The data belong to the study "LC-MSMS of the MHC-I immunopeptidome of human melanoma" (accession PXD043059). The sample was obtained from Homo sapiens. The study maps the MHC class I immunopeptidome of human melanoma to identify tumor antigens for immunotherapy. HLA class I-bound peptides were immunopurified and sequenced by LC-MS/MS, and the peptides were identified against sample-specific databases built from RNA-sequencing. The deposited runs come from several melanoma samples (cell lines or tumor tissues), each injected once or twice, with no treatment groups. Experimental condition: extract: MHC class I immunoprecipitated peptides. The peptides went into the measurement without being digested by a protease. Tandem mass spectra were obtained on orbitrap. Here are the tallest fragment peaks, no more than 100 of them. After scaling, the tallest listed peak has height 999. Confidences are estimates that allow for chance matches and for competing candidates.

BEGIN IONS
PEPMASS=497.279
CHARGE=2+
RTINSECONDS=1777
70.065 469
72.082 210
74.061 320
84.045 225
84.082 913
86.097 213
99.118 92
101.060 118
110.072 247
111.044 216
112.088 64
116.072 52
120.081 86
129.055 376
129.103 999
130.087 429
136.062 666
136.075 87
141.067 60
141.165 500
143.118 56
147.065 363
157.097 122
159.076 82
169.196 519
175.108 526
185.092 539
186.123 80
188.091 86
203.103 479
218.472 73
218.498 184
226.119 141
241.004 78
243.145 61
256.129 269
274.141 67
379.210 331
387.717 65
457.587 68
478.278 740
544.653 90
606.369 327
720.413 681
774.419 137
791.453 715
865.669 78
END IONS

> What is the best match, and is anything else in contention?
TTANKVGRF
Estimated probability: 99%
Alternatives: none in contention

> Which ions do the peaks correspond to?
internal VG-CO	129.10
imm K-NH3	84.08
y4	478.28
y7	791.45
y6	720.41
b2-H2O	185.09
a2	175.11
b2	203.10
y3	379.21
y5	606.37
a1	74.06
b3-H2O	256.13
imm V	72.08
internal VG	157.10
imm F	120.08
b3	274.14
y7-NH3(2+)	387.72
imm R-NH3	112.09
internal NK	243.15

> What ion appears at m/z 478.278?
That peak, m/z 478.278, is y4: the last 4 residues (VGRF), charge 1+.

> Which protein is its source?
Serine/threonine-protein kinase WNK1 (WNK1, Q9H4A3), residues 1950 to 1958.

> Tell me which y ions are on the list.
y3, y4, y5, y6 and y7.